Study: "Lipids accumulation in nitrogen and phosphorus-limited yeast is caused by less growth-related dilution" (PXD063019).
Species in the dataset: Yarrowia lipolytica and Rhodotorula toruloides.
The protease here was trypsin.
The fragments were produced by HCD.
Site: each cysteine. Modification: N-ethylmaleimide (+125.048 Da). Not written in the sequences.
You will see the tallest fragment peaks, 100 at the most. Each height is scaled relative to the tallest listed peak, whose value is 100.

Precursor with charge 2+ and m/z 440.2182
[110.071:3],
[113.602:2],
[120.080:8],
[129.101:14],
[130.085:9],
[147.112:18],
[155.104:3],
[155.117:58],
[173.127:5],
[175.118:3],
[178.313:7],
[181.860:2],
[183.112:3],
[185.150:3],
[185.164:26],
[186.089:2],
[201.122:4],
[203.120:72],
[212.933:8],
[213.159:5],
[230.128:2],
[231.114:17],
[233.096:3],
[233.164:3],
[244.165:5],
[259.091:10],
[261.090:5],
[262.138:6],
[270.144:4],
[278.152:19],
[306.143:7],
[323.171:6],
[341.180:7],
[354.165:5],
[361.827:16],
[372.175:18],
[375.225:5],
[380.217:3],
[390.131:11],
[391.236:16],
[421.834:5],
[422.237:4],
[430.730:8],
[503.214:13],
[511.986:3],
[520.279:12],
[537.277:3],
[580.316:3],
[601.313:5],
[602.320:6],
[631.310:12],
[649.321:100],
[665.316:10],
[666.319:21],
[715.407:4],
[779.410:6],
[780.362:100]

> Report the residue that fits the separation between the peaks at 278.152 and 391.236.
The spacing comes out at 113.084. That corresponds to leucine or isoleucine (L/I), residue mass 113.084.

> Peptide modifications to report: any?
No, none to report.

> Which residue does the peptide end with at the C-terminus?
K (lysine).

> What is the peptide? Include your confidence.
1. VMEELMK (99%)

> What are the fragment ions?
129.101 is y1-H2O; 130.085 is y1-NH3; 147.112 is y1; 203.120 is a2; 231.114 is b2; 233.096 is int ME-CO; 259.091 is int EE; 261.090 is int ME; 278.152 is y2; 354.165 is int EEL-H2O; 372.175 is int EEL; 390.131 is int MEE; 391.236 is y3; 503.214 is int MEEL; 520.279 is y4; 631.310 is y5-H2O; 649.321 is y5; 780.362 is y6

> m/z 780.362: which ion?
m/z 780.362: y6, the last 6 residues (MEELMK), charge 1+.

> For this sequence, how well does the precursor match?
The deviation from the calculated m/z of 440.2194 is -2.6 ppm.

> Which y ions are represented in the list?
y1, y2, y3, y4, y5 and y6.

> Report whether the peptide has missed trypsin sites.
Count: 0.